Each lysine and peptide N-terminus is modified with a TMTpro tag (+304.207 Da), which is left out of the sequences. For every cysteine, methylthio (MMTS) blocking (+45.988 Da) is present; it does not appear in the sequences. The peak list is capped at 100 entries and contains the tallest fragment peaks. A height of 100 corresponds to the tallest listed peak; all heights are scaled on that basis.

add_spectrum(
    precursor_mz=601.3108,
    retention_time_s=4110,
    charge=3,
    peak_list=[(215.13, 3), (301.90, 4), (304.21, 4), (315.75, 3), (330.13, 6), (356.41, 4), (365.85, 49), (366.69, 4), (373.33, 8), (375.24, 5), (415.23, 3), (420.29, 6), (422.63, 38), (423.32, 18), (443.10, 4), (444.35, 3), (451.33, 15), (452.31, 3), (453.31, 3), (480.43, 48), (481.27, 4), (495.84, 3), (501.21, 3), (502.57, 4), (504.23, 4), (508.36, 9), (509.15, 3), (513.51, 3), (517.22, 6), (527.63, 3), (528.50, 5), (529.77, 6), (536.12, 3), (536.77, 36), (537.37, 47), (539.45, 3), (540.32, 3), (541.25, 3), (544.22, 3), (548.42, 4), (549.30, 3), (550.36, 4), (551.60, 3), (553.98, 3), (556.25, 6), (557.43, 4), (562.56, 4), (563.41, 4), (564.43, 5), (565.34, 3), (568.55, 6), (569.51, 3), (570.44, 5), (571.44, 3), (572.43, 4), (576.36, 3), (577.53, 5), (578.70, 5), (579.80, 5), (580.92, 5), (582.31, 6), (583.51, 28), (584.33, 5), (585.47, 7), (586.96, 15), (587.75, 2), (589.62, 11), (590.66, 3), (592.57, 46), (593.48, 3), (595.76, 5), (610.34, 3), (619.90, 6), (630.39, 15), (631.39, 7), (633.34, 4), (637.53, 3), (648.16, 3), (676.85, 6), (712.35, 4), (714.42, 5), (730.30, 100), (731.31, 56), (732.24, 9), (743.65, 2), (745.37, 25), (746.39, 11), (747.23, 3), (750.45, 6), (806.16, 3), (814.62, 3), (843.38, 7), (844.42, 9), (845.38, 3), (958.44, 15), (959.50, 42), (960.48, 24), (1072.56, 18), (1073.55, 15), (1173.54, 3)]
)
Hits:
1) DPIDVDLPEEAER (0.99)
Mods: only the fixed ones
Elemental formula: C71[13C]7H125N17[15N]2O29
Theoretical neutral mass: 1800.9066 Da
Error: +2.2 ppm
Explained intensity: 57%
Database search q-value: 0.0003
Protein: Protein PML (PML, P29590)
Precursor neutral mass: 1800.911 Da
Residues the ladder does not order: E12-R13
Peaks accounted for:
304.21: y2 +ER
375.24: y3 +A
504.23: y4 +E
633.34: y5 +E
730.30: y6 +P
365.85: y6^2
843.38: y7 +L
422.63: y7^2
958.44: y8 +D
586.96: y10^2 +DV
420.29: b1 +D
517.22: b2 +P
630.39: b3 +I
745.37: b4 +D
373.33: b4^2
844.42: b5 +V
959.50: b6 +D
480.43: b6^2
1072.56: b7 +L
536.77: b7^2
631.39: b3 isotope
731.31: y6 isotope
746.39: b4 isotope
845.38: b5 isotope
960.48: b6 isotope
1073.55: b7 isotope

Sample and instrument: The sample is from Homo sapiens. Conditions of this sample: strain: neuroblastoma cell line expressing inducible ALK-BirA*; material: cells; extract: streptavidin pull-down of biotinylated proteins. Enzyme used for proteolysis: trypsin. Instrument = Orbitrap Fusion Lumos; fragmentation = CID. Fragment tolerance: 0.5 m/z.